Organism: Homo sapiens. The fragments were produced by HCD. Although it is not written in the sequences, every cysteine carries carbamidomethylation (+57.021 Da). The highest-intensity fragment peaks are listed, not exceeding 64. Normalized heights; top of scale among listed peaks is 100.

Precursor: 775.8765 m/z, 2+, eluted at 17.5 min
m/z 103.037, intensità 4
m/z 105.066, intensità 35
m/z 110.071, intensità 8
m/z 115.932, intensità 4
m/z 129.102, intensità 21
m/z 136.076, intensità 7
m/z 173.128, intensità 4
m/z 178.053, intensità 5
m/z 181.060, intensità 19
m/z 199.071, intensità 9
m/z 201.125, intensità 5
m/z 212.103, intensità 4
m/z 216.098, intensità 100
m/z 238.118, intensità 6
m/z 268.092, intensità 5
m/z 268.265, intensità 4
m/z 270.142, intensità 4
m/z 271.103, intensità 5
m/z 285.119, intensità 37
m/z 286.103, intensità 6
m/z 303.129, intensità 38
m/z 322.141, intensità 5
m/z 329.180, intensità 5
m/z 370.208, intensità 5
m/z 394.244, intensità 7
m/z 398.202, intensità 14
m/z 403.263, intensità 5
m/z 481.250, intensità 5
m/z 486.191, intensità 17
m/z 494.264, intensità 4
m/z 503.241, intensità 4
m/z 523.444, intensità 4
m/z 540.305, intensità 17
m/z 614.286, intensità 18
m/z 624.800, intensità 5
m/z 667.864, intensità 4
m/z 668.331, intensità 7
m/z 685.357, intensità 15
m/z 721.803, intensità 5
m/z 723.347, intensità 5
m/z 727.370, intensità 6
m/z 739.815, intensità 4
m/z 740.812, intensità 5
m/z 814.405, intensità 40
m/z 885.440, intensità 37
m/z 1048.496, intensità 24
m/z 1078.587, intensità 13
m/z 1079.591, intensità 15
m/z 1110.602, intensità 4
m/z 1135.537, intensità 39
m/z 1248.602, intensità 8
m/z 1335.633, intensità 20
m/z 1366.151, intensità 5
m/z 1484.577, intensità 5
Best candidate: SQSLSYASLKAGSHD
Estimated confidence: high, 99%
Modified residues: none
Theoretical neutral mass: 1549.7372 Da
Precursor mass error: +0.8 ppm
Explained intensity: 66%
Protein: A-kinase anchor protein 4 (AKAP4, Q5JQC9)
Residues: 443-457
Observed mass: 1549.738 Da
Order not fixed by the main ion series: S1-Q2, A11-S13, H14-D15
Fragment assignments: b2 216.10 | y8 814.41 | y11 1135.54 | b3 303.13 | b3-18 285.12 | y9 885.44 | y10 1048.50 | y13 1335.63 | y6 614.29 | y5 486.19 | b4-18 398.20 | b2-17 199.07 | imm. H 110.07 | y12 1248.60 | y13^2 668.33 | imm. Y 136.08 | y7 727.37 | b3-17 286.10 | internal-SL 201.13 | y14-18^2 723.35 | y2 271.10 | internal-SYA 322.14 | internal-QSL 329.18 | b5 503.24 | internal-SL-28 173.13